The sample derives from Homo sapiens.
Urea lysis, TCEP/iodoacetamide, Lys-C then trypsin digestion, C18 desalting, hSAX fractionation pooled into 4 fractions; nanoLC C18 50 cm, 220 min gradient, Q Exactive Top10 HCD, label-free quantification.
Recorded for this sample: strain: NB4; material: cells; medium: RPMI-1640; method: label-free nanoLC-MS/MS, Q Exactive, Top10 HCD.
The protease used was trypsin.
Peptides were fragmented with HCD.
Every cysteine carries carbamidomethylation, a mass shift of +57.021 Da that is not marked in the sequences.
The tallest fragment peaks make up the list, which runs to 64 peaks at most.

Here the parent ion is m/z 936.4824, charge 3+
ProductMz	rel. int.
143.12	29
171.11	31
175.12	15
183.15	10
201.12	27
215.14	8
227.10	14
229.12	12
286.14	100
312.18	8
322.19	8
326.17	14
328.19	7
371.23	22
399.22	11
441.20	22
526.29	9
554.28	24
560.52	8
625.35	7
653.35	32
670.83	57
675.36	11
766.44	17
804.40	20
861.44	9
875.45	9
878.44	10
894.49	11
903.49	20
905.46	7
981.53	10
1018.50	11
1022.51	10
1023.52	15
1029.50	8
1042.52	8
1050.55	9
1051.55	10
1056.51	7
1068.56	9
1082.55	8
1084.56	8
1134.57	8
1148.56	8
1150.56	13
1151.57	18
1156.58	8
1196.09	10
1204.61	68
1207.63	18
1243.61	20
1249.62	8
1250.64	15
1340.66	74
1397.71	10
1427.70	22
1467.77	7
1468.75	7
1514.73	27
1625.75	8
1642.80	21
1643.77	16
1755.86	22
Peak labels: 175.12 (y1 +R), 312.18 (y2 +H), 675.36 (y5 +SYI), 804.40 (y6 +E), 903.49 (y7 +V), 1018.50 (y8 +D), 1243.61 (y10 +PQ), 1340.66 (y11 +P), 670.83 (y11 2+), 1427.70 (y12 +S), 1514.73 (y13 +S), 1642.80 (y14 +Q), 1755.86 (y15 +I), 878.44 (y15 2+), 1204.61 (y21 2+), 171.11 (b2 +GL), 286.14 (b3 +D), 399.22 (b4 +I), 1625.75 (y14-NH3), 1082.55 (y19-H2O 2+), 1196.09 (y21-NH3 2+), 143.12 (a2), 371.23 (a4), 201.12 (internal LD-CO), 227.10 (internal PE), 229.12 (internal LD), 326.17 (internal DIP), 328.19 (internal VDL), 441.20 (internal PEVD), 554.28 (internal PEVDL), 653.35 (internal PEVDLV)
Peptide candidates: {"GLDIPEVDLVIQSSPPQDVESYIHR as its M+1 isotope": 0.90}
Mods: none; Monoisotopic mass: 2805.4185 Da; Share of listed intensity explained: 70%; Bond coverage: 15 of 24; Protein match: ATP-dependent RNA helicase DDX50 (DDX50, Q9BQ39); Precursor neutral mass: 2806.425 Da (M+1 peak); Order taken from the database: G1-L2, P5-V10, P16-Q17, S21-I23